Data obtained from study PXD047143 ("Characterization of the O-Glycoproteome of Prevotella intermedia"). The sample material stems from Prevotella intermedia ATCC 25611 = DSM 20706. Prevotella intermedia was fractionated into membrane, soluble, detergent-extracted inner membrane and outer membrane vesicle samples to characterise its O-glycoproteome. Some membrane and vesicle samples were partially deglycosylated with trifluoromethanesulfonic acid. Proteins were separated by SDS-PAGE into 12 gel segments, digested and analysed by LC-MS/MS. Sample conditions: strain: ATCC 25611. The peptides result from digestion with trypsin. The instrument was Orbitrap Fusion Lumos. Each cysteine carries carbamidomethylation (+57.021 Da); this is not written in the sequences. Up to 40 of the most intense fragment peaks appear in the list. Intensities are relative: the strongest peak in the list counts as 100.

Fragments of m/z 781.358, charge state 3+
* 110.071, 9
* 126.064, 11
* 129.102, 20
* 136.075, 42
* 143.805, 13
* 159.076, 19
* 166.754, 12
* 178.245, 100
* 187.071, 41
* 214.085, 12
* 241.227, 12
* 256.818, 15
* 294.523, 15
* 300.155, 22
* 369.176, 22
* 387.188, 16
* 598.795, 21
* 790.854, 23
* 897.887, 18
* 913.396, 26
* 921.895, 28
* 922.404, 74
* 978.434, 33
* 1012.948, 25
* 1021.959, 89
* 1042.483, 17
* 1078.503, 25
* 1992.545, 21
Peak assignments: 921.895 (y16 2+); 1021.959 (y18 2+); 1078.503 (y19 2+); 187.071 (b2); 300.155 (b3); 387.188 (b4); 129.102 (y1-H2O); 913.396 (y16-NH3 2+); 1012.948 (y18-H2O 2+); 369.176 (b4-H2O); 159.076 (a2); 136.075 (immonium Y)
Match: DALSIFDQAASFSQGNITYQK with a calcium ion in place of two protons (+37.947 Da); the site is not settled, probability 40%
Precursor neutral mass: 2341.052 Da